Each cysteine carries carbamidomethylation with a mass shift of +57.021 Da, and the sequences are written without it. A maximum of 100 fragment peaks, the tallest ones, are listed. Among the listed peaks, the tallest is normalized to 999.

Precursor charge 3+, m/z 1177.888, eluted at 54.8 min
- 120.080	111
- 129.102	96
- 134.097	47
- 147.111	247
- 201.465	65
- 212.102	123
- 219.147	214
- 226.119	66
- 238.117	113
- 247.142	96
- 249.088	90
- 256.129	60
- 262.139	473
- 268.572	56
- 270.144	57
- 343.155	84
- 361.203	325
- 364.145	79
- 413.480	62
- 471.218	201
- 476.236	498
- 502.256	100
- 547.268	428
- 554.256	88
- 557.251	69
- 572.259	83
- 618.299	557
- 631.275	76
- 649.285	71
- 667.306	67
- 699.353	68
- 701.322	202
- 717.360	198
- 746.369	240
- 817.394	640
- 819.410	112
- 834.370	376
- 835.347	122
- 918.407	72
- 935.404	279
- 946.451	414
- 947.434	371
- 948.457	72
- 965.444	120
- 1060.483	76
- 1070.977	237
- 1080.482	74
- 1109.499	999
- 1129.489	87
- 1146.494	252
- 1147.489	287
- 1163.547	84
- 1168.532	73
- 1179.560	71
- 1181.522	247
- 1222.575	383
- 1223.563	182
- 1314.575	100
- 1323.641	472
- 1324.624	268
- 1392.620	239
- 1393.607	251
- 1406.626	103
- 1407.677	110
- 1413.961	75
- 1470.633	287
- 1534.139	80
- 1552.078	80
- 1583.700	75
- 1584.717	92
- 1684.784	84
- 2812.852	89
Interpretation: FVPSASGATFDTPNPATGETLM(ox)TLYEAQAADVDK 99%
PTMs: oxidation on M22
Formula: C154H235N37O56S
Theoretical neutral mass: 3530.6399 Da
Bond coverage: 20 of 33
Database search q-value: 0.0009
Protein: Putative aldehyde dehydrogenase DhaS (dhaS, O34660)
Residues: 28-61
Annotation: 120.080 Imm-F; 129.102 y1-H2O; 147.111 y1; 212.102 int. PN; 219.147 a2; 247.142 b2; 249.088 int. M(ox)T; 262.139 y2; 270.144 int. PAT; 343.155 int. PSAS; 361.203 y3; 364.145 int. TFD; 471.218 int. PSASGA; 476.236 y4; 502.256 b5; 547.268 y5; 557.251 int. PATGET; 618.299 y6; 699.353 b8-H2O; 717.360 b8; 746.369 y7; 817.394 y8; 834.370 y15-NH3^2+; 946.451 y9; 947.434 b10-H2O; 965.444 b10; 1080.482 b11; 1109.499 y10; 1163.547 b12-H2O; 1181.522 b12; 1222.575 y11; 1323.641 y12; 1392.620 b14; 1684.784 y15

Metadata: The sample was sourced from Bacillus subtilis. Sample conditions: strain: NCIB3610. Protein digestion was performed with trypsin. Acquisition instrument: Q Exactive.